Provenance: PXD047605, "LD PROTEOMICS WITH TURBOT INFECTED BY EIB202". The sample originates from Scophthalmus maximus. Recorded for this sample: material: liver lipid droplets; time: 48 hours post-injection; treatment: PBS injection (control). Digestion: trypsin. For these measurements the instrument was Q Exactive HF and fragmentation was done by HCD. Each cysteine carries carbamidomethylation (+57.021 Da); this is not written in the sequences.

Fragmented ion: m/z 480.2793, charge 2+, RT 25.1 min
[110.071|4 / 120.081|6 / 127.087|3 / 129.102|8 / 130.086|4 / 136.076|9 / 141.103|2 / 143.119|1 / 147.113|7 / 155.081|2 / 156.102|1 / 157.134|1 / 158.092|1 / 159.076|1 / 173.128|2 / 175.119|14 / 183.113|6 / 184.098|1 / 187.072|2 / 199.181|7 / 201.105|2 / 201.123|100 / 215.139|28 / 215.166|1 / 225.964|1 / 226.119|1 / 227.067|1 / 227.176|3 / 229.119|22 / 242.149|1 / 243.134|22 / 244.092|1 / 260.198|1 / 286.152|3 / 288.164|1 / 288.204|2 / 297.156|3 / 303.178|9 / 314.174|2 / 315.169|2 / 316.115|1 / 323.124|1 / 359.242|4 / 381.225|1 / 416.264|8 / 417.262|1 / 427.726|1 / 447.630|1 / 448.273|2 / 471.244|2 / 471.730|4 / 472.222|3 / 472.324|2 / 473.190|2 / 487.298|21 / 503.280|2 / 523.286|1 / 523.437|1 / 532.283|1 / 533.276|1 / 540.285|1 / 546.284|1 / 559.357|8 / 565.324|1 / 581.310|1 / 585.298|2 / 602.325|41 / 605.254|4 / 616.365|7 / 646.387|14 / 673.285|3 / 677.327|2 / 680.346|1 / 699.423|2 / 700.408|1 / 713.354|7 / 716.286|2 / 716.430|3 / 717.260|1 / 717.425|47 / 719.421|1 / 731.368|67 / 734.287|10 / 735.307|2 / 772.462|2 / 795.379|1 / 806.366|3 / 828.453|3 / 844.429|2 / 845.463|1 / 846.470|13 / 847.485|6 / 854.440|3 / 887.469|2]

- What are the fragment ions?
  - 175.119: y1 +R
- 288.204: y2 +L
- 359.242: y3 +A
- 472.324: y4 +L
- 559.357: y5 +S
- 646.387: y6 +S
- 717.425: y7 +A
- 846.470: y8 +E
- 243.134: b2 +LE
- 314.174: b3 +A
- 158.092: y1-NH3
- 699.423: y7-H2O
- 700.408: y7-NH3
- 828.453: y8-H2O
- 215.139: a2

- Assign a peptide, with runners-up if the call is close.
  LEASSLALR
Assignment confidence: confident
Alternatives: none found
Looks chimeric with: DLEDALQR (2+, m/z 480.24): b2 229.119, y2 303.178, y3 416.264, b4 473.190, y4 487.298, y5 602.325, y6 731.368